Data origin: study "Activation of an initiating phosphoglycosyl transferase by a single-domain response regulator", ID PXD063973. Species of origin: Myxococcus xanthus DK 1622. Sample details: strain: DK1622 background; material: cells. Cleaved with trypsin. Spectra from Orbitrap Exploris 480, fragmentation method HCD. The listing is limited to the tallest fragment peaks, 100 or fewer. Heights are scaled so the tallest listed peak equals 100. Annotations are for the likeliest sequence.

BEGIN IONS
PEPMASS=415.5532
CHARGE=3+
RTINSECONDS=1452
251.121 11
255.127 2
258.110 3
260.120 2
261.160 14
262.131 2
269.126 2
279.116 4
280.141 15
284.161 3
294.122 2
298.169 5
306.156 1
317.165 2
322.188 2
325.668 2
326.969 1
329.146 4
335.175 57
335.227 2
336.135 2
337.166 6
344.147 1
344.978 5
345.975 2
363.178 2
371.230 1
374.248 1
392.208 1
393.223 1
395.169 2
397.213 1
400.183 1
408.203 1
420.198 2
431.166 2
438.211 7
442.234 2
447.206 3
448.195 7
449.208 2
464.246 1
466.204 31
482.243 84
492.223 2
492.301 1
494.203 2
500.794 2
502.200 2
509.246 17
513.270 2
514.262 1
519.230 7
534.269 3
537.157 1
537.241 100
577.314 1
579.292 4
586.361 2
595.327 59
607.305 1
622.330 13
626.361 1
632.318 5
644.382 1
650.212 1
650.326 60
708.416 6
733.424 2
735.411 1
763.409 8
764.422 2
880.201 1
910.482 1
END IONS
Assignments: internal-FM-28 251.12; internal-AGE 258.11; b6-18^2+ 260.12; internal-LF 261.16; b3-18 262.13; b6^2+ 269.13; internal-FM 279.12; b3 280.14; y5^2+ 298.17; y3-18 317.17; b7^2+ 325.67; internal-AGEA 329.15; y3 335.18; b4 337.17; internal-HAGE 395.17; a5 438.21; b5-18 448.20; b5 466.20; y4 482.24; a6 509.25; b6-18 519.23; b6 537.24; y5 595.33; a7 622.33; b7-18 632.32; b7 650.33; y6 708.42; b8 763.41; b9 910.48
Proposed sequence: AHAGEALLFMGK
Chance of being right: 99%
Formula: C56H89N15O15S
Intensity explained: 87%
Cleavages seen: 7 of 11
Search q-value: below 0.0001
Protein match: TPR domain protein (MXAN_2435, Q1D9L8)
Location: 98-109
Organism: Myxococcus xanthus
Measured neutral mass: 1243.638 Da
Order taken from the database: A1-A3, M10-K12